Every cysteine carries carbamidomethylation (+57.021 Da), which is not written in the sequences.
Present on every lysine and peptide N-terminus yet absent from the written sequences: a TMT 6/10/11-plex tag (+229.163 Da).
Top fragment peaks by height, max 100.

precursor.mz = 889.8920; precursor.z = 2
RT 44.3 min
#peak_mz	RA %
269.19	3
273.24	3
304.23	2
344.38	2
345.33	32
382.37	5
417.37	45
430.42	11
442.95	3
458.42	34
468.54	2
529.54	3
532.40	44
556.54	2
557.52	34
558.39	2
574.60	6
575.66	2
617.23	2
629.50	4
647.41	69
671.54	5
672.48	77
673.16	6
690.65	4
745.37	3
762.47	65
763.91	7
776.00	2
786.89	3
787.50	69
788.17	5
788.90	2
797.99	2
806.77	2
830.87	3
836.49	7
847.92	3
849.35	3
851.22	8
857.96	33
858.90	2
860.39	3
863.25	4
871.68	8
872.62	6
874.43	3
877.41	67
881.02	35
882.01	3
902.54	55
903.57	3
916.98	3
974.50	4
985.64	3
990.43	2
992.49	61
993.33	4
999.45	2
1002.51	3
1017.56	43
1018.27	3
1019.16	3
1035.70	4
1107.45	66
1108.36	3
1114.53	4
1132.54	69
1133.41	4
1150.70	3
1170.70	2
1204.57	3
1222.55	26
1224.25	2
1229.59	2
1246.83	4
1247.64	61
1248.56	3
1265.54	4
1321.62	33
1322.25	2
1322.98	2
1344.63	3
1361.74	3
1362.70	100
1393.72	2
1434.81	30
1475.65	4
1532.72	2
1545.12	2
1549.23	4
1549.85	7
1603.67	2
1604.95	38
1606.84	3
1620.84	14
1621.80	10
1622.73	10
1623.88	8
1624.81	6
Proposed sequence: DIVDDDDDDDLER, 0.99
Modifications: only the fixed ones
Formula: C68[13C]4H112N17[15N]O34
Monoisotopic mass: 1777.7693 Da
Precursor mass error: +0.1 ppm
Matched intensity: 80%
Cleavages seen: 11 of 12
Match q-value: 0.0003
Protein match: Spermatogenesis-defective protein 39 homolog (Vipas39, Q8BGQ1)
Location: 44-56
Measured neutral mass: 1777.769 Da
Peak annotations: [(304.23, "y(2)"), (417.37, "y(3)"), (532.40, "y(4)"), (647.41, "y(5)"), (762.47, "y(6)"), (877.41, "y(7)"), (992.49, "y(8)"), (1107.45, "y(9)"), (1222.55, "y(10)"), (1321.62, "y(11)"), (1434.81, "y(12)"), (345.33, "b(1)"), (458.42, "b(2)"), (557.52, "b(3)"), (672.48, "b(4)"), (787.50, "b(5)"), (902.54, "b(6)"), (1017.56, "b(7)"), (1132.54, "b(8)"), (1247.64, "b(9)"), (1362.70, "b(10)"), (1475.65, "b(11)"), (629.50, "y(5)-H2O"), (745.37, "y(6)-NH3"), (860.39, "y(7)-NH3"), (974.50, "y(8)-H2O"), (1204.57, "y(10)-H2O"), (1114.53, "b(8)-H2O"), (1229.59, "b(9)-H2O"), (1344.63, "b(10)-H2O"), (430.42, "a(2)"), (529.54, "a(3)"), (881.02, "parent-H2O(2+)"), (558.39, "b(3) isotope"), (903.57, "b(6) isotope"), (993.33, "y(8) isotope"), (1108.36, "y(9) isotope"), (1133.41, "b(8) isotope"), (1248.56, "b(9) isotope")]

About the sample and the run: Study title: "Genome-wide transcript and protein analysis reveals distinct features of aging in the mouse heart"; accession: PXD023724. organism=Mus musculus. Experimental condition: strain: Diversity Outbred; material: heart; mixed in run: 10 mice of ages 6, 12 and 18 months, both sexes. Digestion was done with trypsin. Spectra were recorded on Orbitrap Fusion using CID fragmentation. Fragment m/z values are accurate only to about 0.5.